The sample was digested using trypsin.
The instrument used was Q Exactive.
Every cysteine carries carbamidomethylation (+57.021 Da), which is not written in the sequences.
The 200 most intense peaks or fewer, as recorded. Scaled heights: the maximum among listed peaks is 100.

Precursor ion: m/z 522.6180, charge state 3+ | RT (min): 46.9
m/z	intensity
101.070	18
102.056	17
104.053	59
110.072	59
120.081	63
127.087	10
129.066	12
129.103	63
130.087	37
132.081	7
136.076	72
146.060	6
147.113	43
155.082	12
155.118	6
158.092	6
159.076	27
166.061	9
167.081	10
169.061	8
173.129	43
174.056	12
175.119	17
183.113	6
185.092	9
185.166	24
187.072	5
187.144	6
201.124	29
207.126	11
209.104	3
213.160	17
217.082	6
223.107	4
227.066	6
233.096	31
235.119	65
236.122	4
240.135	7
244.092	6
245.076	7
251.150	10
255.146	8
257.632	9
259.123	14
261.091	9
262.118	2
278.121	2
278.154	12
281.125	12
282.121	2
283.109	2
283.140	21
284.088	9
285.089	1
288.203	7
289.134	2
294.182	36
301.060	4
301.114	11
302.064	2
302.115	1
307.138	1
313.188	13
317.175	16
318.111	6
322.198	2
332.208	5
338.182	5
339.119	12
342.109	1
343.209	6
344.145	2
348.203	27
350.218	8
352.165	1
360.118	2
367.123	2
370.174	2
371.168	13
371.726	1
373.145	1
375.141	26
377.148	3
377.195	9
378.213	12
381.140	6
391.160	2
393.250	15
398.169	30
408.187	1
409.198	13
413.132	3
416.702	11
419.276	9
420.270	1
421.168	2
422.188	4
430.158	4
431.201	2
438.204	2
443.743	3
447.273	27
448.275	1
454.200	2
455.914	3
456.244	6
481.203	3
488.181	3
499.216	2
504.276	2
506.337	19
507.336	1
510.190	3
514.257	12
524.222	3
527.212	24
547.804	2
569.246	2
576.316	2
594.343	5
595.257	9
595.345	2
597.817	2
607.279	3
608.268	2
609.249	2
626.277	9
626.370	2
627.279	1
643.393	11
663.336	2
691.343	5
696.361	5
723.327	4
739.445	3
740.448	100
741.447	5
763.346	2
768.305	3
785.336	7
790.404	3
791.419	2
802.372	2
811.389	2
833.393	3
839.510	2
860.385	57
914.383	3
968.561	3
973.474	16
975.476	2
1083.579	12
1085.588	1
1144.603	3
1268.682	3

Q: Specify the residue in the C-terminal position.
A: Lysine [K].

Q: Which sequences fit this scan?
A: ISPGQDEVPHLVFK
Conf.: 99%

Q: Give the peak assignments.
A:
101.070 Imm-Q
102.056 Imm-E
110.072 Imm-H
120.081 Imm-F
129.103 y1-H2O
130.087 y1-NH3
147.113 y1
173.129 a2
183.113 b2-H2O
201.124 b2
283.140 int(PGQ)
294.182 y2
301.114 int(GQD)
302.115 int(GQD) isotope
322.198 y5++
344.145 int(DEV)
348.203 int(PHL)
350.218 int(HLV)
370.174 int(SPGQ)
393.250 y3
398.169 int(PGQD)
430.158 int(GQDE)
447.273 int(VPHL)
448.275 int(VPHL) isotope
455.914 y12+++
506.337 y4
507.336 y4 isotope
527.212 int(PGQDE)
594.343 int(PHLVF)
595.345 int(PHLVF) isotope
597.817 y10-NH3++
626.277 int(PGQDEV)
626.370 y5-NH3
627.279 int(PGQDEV) isotope
643.393 y5
740.448 y6
741.447 y6 isotope
839.510 y7
968.561 y8
1083.579 y9